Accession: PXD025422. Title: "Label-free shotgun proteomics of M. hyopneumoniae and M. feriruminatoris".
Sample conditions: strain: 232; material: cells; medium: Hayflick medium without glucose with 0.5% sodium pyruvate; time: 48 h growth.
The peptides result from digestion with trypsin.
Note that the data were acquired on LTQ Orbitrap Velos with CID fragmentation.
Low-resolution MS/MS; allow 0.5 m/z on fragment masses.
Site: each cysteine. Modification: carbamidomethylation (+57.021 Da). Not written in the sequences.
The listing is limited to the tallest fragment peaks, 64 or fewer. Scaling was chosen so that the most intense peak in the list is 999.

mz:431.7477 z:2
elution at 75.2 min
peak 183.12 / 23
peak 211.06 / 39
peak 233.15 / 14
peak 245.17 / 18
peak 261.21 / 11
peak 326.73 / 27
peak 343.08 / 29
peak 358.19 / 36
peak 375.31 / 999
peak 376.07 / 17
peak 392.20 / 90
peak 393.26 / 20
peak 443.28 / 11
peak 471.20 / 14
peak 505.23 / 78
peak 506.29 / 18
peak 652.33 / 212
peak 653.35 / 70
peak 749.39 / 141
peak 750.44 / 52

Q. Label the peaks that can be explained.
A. {"a2": 183.12, "b2": 211.06, "y6++": 326.73, "b3": 358.19, "y7++": 375.31, "y4": 392.20, "y4 13C": 393.26, "b4": 471.20, "y5": 505.23, "y5 13C": 506.29, "y6": 652.33, "y6 13C": 653.35, "y7": 749.39, "y7 13C": 750.44}

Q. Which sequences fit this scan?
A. LPFLGMGK, 99%

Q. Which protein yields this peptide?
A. Chaperone protein DnaK (dnaK, Q49539, Mesomycoplasma hyopneumoniae), residues 255 to 262.

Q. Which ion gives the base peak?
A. It is y7++ at m/z 375.31: the last 7 residues (PFLGMGK), charge 2+.